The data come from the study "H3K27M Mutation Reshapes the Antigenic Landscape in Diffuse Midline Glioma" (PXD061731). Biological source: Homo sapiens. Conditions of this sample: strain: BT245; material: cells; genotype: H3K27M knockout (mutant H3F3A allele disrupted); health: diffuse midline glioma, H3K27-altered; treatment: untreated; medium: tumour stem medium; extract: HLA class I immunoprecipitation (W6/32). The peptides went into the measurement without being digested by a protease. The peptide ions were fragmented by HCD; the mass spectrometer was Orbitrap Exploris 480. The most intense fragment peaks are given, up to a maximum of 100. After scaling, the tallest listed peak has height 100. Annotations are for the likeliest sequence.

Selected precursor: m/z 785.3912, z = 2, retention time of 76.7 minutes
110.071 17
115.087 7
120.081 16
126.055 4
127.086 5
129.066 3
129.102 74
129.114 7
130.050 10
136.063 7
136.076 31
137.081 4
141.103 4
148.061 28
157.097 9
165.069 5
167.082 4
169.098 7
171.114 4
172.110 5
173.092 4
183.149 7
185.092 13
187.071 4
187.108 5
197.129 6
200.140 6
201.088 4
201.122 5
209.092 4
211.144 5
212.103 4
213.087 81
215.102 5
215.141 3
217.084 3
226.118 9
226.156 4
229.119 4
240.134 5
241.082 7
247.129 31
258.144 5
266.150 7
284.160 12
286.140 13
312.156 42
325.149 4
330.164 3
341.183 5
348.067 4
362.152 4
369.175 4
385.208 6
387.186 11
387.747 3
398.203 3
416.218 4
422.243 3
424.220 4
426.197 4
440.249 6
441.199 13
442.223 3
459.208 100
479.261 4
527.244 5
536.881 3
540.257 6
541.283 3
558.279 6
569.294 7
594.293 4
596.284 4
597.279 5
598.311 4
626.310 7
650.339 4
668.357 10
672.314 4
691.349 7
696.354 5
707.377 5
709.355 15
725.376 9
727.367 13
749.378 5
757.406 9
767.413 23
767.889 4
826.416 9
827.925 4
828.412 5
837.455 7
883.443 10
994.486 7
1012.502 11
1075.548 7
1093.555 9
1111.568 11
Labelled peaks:
459.208,y4
312.156,internal VPD
247.129,y2
148.061,y1
709.355,b8-H2O
441.199,y4-H2O
727.367,b8
286.140,b3
284.160,internal PSV
1111.568,b12
387.186,b4
1012.502,b11
130.050,y1-H2O
883.443,b10
1093.555,b12-H2O
994.486,b11-H2O
266.150,internal PSV-H2O
569.294,internal PSVGVE
385.208,internal VGVE
558.279,y5
440.249,internal PSVGV
540.257,y5-H2O
258.144,a3
341.183,internal GPSV
229.119,y2-H2O
369.175,b4-H2O
362.152,y3
426.197,b5-H2O
330.164,internal DLT
Peptide call: GDLTGPSVGVEVPDVE
Confidence in the match: secure
Mods: none | Molecular formula: C67H108N16O27 | Calculated mass: 1568.7570 Da | Explained intensity: 41% | Backbone bonds with an ion: 9 of 15 | Measured neutral mass: 1568.768 Da